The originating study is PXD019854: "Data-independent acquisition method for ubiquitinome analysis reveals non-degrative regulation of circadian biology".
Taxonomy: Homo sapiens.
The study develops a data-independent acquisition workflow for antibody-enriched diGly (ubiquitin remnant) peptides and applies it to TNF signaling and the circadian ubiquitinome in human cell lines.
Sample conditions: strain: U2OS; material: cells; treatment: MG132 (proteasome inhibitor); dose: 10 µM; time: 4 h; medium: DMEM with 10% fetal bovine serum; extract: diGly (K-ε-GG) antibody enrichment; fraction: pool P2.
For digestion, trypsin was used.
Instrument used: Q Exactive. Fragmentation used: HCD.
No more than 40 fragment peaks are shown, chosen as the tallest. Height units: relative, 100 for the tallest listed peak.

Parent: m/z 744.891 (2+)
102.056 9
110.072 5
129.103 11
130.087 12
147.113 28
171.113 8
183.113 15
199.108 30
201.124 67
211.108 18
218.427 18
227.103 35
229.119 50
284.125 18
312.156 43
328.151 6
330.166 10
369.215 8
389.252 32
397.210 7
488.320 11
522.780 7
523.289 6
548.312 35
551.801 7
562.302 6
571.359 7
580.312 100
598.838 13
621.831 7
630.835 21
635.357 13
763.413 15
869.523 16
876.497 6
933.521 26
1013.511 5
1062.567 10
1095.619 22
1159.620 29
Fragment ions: 580.312 y9(2+) | 201.124 a2 | 229.119 b2 | 312.156 b3-18 | 227.103 int PE | 548.312 y9-64(2+) | 389.252 y2 | 199.108 int TP | 1159.620 y9 | 147.113 y1 | 933.521 y7 | 1095.619 y9-64 | 630.835 y10(2+) | 284.125 int PEG | 211.108 b2-18 | 869.523 y7-64 | 763.413 y5 | 635.357 y4 | 598.838 y10-64(2+) | 130.087 y1-17 | 488.320 y3 | 129.103 y1-18 | 330.166 b3 | 1062.567 y8 | 102.056 a1 | 171.113 int GL | 522.780 y8-18(2+) | 621.831 y10-18(2+) | 397.210 int PEGL | 571.359 y4-64 | 328.151 int TPE | 876.497 y6
Likeliest peptide: EVTPEGLQM(ox)VK(gg)K
Posterior probability: 0.99
Modified residues: oxidation on M9 and a diglycine remnant of ubiquitin on K11; Formula: C63H109N17O22S; Matched intensity: 91%; Bond coverage: 10 of 11; Taxon: Homo sapiens; Measured neutral mass: 1487.767 Da; Stretches of unproven order: E1-V2